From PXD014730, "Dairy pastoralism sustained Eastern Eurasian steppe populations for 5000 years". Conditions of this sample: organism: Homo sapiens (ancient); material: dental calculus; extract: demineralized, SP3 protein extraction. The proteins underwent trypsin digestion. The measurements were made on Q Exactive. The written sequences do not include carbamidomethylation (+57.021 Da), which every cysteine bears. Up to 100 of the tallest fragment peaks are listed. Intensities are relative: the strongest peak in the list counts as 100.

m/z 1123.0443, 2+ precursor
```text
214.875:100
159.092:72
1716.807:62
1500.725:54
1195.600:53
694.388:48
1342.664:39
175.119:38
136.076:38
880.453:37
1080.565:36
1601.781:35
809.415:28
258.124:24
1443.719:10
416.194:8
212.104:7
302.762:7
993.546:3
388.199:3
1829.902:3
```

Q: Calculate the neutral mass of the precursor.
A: That works out to 2244.074 Da: (m/z − 1.00728) × 2.

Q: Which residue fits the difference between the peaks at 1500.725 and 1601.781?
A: Gap of 101.056 observed, consistent with residue mass 101.048 for threonine (T).

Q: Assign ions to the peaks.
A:
* 159.092 = Imm-W
* 175.119 = y(1)
* 212.104 = b(3)-H2O
* 258.124 = internal AW
* 388.199 = a(4)
* 416.194 = b(4)
* 694.388 = y(6)
* 809.415 = y(7)
* 880.453 = y(8)
* 993.546 = y(9)
* 1080.565 = y(10)
* 1195.600 = y(11)
* 1342.664 = y(12)
* 1443.719 = y(13)
* 1500.725 = y(14)
* 1601.781 = y(15)
* 1716.807 = y(16)
* 1829.902 = y(17)

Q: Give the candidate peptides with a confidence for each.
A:
1) GTAWLDTGTFDSLADATSFIR [confident]

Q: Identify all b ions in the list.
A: b4.

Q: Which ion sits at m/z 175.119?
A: It is y(1) at m/z 175.119: the last residue (R), charge 1+.

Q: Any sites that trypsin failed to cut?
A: Zero.

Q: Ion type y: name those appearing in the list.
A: y1, y6, y7, y8, y9, y10, y11, y12, y13, y14, y15, y16 and y17.